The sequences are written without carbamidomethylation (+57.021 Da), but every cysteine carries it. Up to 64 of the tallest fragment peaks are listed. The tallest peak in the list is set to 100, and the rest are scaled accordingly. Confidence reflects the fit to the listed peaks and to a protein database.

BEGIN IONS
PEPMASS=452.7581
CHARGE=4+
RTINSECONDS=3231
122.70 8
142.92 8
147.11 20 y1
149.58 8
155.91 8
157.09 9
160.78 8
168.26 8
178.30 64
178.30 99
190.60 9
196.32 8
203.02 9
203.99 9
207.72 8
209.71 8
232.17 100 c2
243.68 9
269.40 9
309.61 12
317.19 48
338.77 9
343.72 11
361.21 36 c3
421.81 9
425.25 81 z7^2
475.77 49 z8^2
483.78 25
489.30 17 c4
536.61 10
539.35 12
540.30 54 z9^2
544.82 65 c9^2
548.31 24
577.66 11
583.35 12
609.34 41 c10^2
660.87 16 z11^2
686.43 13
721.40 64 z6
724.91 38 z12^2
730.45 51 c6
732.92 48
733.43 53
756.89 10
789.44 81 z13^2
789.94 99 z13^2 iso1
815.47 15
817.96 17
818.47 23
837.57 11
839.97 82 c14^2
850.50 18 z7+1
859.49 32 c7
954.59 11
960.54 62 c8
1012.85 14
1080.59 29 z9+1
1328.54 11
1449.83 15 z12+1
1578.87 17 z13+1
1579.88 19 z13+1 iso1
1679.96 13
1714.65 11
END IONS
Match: LTEKLQETKEKVSFK, 99%
Chemical formula: C81H138N20O26 | Share of listed intensity explained: 60% | Cleavages seen: 9 of 14 | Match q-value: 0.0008 | From protein: Protein FAM210A (FAM210A, Q96ND0) | Position in protein: 254-268 | Observed mass: 1807.003 Da

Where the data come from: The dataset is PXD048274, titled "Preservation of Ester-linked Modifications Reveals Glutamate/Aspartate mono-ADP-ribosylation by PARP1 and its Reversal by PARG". Organism(s): Homo sapiens. The peptides result from digestion with trypsin. Note that the data were acquired on Orbitrap Fusion Lumos with ETD fragmentation.